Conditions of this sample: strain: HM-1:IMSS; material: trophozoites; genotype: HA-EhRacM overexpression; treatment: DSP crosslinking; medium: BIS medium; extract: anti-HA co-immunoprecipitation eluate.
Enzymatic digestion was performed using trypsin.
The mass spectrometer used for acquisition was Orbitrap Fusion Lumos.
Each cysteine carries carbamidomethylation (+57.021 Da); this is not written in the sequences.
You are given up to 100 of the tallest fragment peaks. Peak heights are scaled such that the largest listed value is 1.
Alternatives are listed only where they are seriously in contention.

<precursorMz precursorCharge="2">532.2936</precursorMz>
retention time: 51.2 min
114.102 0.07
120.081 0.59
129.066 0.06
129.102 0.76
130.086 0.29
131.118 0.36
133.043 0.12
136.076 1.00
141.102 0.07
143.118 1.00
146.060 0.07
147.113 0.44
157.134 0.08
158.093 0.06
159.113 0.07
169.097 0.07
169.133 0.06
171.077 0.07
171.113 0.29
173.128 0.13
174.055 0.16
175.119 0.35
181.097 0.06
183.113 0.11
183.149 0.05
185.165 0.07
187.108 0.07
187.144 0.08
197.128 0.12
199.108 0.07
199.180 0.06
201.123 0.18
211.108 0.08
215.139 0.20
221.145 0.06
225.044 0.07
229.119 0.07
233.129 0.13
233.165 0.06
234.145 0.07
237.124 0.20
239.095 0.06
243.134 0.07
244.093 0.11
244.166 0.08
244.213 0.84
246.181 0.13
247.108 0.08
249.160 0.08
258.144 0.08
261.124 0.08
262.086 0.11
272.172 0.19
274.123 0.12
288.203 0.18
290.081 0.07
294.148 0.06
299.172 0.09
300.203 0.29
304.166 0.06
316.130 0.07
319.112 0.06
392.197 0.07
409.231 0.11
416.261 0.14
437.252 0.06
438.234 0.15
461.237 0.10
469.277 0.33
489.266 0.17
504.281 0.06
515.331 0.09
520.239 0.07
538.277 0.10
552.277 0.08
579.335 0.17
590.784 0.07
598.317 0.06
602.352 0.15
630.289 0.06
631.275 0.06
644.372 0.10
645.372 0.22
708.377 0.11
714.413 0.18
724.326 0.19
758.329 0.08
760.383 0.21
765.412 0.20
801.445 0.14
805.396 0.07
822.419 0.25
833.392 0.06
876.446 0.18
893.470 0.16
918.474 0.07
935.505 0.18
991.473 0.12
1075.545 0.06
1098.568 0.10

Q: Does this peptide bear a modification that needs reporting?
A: No reportable modification.

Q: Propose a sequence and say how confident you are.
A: GIQYLNEVK
Match confidence: 0.99
Also possible: -

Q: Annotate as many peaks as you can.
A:
147.113	y1
246.181	y2
489.266	y4
602.352	y5
765.412	y6
893.470	y7
171.113	b2
299.172	b3
129.102	y1-H2O
130.086	y1-NH3
876.446	y7-NH3
438.234	y7-H2O²⁺
143.118	a2
520.239	int YLNE
136.076	imm. Y

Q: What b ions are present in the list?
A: b2 and b3.

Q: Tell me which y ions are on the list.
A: y1, y2, y4, y5, y6 and y7.